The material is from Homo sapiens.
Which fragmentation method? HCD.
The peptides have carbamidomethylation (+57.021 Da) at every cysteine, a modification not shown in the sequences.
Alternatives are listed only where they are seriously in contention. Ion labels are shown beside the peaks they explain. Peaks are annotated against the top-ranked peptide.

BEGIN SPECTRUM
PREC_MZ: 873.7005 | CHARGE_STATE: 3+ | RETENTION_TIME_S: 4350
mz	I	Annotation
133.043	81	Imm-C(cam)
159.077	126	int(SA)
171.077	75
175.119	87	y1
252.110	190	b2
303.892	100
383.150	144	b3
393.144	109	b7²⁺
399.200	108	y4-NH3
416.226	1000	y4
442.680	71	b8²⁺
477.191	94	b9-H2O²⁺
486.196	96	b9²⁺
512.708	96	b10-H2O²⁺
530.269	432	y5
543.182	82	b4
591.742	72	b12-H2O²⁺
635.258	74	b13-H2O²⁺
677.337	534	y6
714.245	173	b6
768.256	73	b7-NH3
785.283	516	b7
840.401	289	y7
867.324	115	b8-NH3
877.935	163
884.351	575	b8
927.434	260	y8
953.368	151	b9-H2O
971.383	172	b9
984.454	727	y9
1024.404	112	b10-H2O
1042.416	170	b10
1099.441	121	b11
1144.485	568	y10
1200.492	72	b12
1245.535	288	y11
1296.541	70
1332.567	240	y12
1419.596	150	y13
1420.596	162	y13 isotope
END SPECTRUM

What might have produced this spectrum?
NHMCGNAVSAGTSSTCGSYFNPGSR, probability 99%

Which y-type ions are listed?
y1, y4, y5, y6, y7, y8, y9, y10, y11, y12 and y13.

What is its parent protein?
Pancreatic alpha-amylase (AMY2A, P04746), residues 115 to 139 (shared; other genes: 3).